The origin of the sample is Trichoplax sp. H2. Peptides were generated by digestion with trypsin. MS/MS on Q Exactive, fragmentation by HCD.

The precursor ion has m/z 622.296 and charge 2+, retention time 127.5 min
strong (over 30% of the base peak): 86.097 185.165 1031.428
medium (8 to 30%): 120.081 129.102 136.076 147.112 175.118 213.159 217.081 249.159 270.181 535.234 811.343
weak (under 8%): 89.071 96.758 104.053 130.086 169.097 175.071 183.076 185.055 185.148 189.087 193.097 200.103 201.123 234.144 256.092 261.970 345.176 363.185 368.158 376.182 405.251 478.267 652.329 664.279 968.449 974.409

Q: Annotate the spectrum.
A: y_1+ +K at 147.112, y_2+ +S at 234.144, y_3+ +E at 363.185, y_5+ +GD at 535.234, y_6+ +E at 664.279, y_7+ +F at 811.343, y_8+ +Y at 974.409, y_9+ +G at 1031.428, b_2+ +VI at 213.159, b_3+ +G at 270.181, y_1-H2O+ at 129.102, y_1-NH3+ at 130.086, y_3-H2O+ at 345.176, a_2+ at 185.165, int. ES-CO at 189.087, int. ES at 217.081, int. GYF at 368.158, immonium L/I at 86.097, immonium F at 120.081, immonium Y at 136.076

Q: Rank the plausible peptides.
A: VIGYFEGDESK
Confidence in the match: high

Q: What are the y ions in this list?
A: y1, y2, y3, y5, y6, y7, y8 and y9.

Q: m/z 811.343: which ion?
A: m/z 811.343 is due to y_7+, that is, the last 7 residues (FEGDESK), charge 1+.